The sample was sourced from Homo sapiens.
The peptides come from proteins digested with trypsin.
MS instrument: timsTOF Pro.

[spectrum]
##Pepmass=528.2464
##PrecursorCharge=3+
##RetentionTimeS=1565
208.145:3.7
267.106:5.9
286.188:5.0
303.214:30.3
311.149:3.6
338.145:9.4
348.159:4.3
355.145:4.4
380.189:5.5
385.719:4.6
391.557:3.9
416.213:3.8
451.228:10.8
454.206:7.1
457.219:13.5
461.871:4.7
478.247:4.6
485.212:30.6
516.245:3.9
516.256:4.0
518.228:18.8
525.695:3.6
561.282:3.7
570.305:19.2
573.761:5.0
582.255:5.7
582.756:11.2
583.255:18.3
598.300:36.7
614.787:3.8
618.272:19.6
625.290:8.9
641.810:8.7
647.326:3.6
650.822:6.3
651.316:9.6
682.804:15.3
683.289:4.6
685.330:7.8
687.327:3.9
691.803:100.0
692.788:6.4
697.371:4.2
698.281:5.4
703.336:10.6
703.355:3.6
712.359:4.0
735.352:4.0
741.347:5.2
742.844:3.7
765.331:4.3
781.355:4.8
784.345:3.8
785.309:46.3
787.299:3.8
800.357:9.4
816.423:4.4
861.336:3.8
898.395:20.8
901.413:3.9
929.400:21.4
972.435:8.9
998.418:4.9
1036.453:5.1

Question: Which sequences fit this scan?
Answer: {"TVFAEHISDEC[+47.9847]KR": 0.90}

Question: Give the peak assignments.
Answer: 286.188 y2-17 | 303.214 y2 | 338.145 internal AEH | 348.159 internal FAE | 451.228 internal AEHI | 454.206 y3 | 485.212 internal FAEH | 518.228 y8^2 | 582.756 y9^2 | 583.255 y4 | 618.272 y10^2 | 682.804 y11-18^2 | 683.289 y11-17^2 | 685.330 b6 | 691.803 y11^2 | 698.281 y5 | 741.347 y12^2 | 785.309 y6 | 898.395 y7

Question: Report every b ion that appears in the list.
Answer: b6.